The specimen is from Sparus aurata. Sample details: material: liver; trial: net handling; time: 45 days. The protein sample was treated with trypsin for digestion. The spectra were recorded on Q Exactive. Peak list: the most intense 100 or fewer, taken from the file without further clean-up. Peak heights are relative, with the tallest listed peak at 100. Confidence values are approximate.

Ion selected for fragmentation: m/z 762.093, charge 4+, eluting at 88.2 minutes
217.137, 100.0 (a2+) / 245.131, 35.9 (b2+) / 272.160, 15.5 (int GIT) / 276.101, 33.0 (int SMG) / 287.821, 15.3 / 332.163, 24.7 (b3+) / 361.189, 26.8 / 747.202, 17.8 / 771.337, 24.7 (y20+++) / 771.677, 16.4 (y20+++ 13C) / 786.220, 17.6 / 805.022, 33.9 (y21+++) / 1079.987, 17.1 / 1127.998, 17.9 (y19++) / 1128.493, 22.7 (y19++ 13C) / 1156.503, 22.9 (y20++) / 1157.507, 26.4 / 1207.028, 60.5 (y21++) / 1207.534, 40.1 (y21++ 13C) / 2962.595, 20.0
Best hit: MLSMGITGPEGHEMC[+57.0215]RPEEVEAEATQR
Estimated confidence: toss-up, 60%
Precursor neutral mass: 3044.343 Da